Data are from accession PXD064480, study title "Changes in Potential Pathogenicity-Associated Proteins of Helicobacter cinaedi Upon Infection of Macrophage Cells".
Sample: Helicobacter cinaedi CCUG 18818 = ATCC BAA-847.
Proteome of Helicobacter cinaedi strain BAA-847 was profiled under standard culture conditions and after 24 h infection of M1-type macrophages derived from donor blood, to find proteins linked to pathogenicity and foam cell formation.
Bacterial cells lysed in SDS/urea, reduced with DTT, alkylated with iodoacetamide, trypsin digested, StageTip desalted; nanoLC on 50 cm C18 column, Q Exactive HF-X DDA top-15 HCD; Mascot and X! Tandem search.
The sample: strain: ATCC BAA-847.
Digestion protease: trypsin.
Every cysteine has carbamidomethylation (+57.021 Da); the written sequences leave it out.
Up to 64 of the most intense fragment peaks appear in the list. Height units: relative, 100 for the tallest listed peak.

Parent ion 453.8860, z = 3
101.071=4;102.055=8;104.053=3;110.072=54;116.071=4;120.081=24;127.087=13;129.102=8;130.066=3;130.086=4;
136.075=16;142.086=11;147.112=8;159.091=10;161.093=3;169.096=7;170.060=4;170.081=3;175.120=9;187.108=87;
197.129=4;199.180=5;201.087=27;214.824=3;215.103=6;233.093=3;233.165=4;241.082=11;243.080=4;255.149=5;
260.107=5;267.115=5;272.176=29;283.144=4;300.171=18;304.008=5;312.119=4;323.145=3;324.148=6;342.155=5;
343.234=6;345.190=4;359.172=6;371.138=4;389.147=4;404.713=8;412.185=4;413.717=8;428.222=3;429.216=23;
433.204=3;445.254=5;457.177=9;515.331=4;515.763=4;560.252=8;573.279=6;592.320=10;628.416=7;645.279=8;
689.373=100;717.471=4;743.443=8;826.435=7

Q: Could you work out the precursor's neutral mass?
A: 1358.636 Da, from (m/z − 1.00728) × 3.

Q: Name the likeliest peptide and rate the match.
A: DVDGFHPFNVGR, probability 0.99

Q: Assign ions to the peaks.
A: 689.373 (y6) | 187.108 (a2) | 110.072 (H immonium) | 120.081 (F immonium) | 592.320 (y5) | 175.120 (y1) | 413.717 (y7++) | 826.435 (y7) | 359.172 (int PFN) | 215.103 (b2) | 573.279 (y10++) | 342.155 (int GFH) | 445.254 (y4) | 515.763 (y9++) | 312.119 (b3-H2O) | 345.190 (y6++) | 428.222 (y4-NH3)

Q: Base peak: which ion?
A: Assignment for m/z 689.373: y6, i.e. the last 6 residues (PFNVGR), charge 1+.

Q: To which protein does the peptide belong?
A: Bifunctional protein FolD (folD, A0AAI8MN36), residues 116 to 127.

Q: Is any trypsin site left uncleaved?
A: Missed cleavages: none.